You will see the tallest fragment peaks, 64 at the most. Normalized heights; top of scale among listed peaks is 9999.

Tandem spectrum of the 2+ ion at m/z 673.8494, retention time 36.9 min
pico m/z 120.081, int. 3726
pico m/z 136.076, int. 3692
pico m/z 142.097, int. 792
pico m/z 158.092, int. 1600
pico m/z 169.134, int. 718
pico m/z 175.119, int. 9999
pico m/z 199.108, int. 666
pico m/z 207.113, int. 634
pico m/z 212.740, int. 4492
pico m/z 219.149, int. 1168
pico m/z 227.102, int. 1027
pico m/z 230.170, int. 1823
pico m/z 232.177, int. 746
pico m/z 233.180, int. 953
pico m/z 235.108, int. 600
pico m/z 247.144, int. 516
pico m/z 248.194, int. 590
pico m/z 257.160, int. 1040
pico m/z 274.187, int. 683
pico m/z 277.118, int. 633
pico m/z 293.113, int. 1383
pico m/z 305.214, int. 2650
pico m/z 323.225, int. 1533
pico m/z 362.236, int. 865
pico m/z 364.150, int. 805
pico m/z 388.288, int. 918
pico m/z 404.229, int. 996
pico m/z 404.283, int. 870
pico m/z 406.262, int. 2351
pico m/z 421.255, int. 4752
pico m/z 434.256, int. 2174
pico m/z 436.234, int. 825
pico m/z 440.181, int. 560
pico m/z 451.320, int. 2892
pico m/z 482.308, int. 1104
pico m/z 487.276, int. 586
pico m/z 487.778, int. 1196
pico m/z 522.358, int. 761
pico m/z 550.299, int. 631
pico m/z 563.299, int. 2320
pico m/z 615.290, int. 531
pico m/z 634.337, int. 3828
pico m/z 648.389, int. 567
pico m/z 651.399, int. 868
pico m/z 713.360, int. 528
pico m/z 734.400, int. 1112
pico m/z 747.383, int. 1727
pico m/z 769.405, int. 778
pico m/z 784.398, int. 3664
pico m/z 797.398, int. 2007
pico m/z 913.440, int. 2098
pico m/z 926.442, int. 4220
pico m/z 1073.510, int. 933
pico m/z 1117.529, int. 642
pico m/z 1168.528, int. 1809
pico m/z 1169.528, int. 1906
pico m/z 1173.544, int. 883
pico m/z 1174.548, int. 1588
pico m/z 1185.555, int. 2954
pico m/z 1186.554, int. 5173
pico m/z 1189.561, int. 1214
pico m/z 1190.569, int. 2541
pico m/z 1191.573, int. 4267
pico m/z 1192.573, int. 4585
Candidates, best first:
1) (tmtpro)-EEAYEFVR | very high, 99%
Chemical formula: C55[13C]7H92N12[15N]2O19
Monoisotopic mass: 1345.6839 Da
Matched intensity: 52%
Cleavages seen: 7 of 7
Taxon: Rattus norvegicus
Observed mass: 1345.684 Da
What each peak is:
pico m/z 120.081, int. 3726 "immonium F"
pico m/z 136.076, int. 3692 "immonium Y"
pico m/z 142.097, int. 792 "none"
pico m/z 158.092, int. 1600 "y1-NH3"
pico m/z 169.134, int. 718 "none"
pico m/z 175.119, int. 9999 "y1"
pico m/z 199.108, int. 666 "none"
pico m/z 207.113, int. 634 "int. AY-CO"
pico m/z 212.740, int. 4492 "none"
pico m/z 219.149, int. 1168 "int. FV-CO"
pico m/z 227.102, int. 1027 "none"
pico m/z 230.170, int. 1823 "none"
pico m/z 232.177, int. 746 "none"
pico m/z 233.180, int. 953 "none"
pico m/z 235.108, int. 600 "int. AY"
pico m/z 247.144, int. 516 "int. FV"
pico m/z 248.194, int. 590 "none"
pico m/z 257.160, int. 1040 "y2-NH3"
pico m/z 274.187, int. 683 "y2"
pico m/z 277.118, int. 633 "int. EF"
pico m/z 293.113, int. 1383 "int. YE"
pico m/z 305.214, int. 2650 "whole tag"
pico m/z 323.225, int. 1533 "none"
pico m/z 362.236, int. 865 "none"
pico m/z 364.150, int. 805 "int. EAY"
pico m/z 388.288, int. 918 "none"
pico m/z 404.229, int. 996 "y3-NH3"
pico m/z 404.283, int. 870 "none"
pico m/z 406.262, int. 2351 "a1"
pico m/z 421.255, int. 4752 "y3"
pico m/z 434.256, int. 2174 "b1"
pico m/z 436.234, int. 825 "none"
pico m/z 440.181, int. 560 "int. YEF"
pico m/z 451.320, int. 2892 "none"
pico m/z 482.308, int. 1104 "none"
pico m/z 487.276, int. 586 "none"
pico m/z 487.778, int. 1196 "none"
pico m/z 522.358, int. 761 "none"
pico m/z 550.299, int. 631 "y4"
pico m/z 563.299, int. 2320 "b2"
pico m/z 615.290, int. 531 "none"
pico m/z 634.337, int. 3828 "b3"
pico m/z 648.389, int. 567 "none"
pico m/z 651.399, int. 868 "none"
pico m/z 713.360, int. 528 "y5"
pico m/z 734.400, int. 1112 "none"
pico m/z 747.383, int. 1727 "none"
pico m/z 769.405, int. 778 "a4"
pico m/z 784.398, int. 3664 "y6"
pico m/z 797.398, int. 2007 "b4"
pico m/z 913.440, int. 2098 "y7"
pico m/z 926.442, int. 4220 "b5"
pico m/z 1073.510, int. 933 "b6"
pico m/z 1117.529, int. 642 "none"
pico m/z 1168.528, int. 1809 "none"
pico m/z 1169.528, int. 1906 "none"
pico m/z 1173.544, int. 883 "none"
pico m/z 1174.548, int. 1588 "none"
pico m/z 1185.555, int. 2954 "none"
pico m/z 1186.554, int. 5173 "none"
pico m/z 1189.561, int. 1214 "none"
pico m/z 1190.569, int. 2541 "none"
pico m/z 1191.573, int. 4267 "none"
pico m/z 1192.573, int. 4585 "none"

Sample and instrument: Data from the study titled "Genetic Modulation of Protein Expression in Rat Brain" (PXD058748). organism=Rattus norvegicus. The sample: material: whole brain. Protease for the digest: trypsin. MS/MS on Orbitrap Fusion, fragmentation by HCD.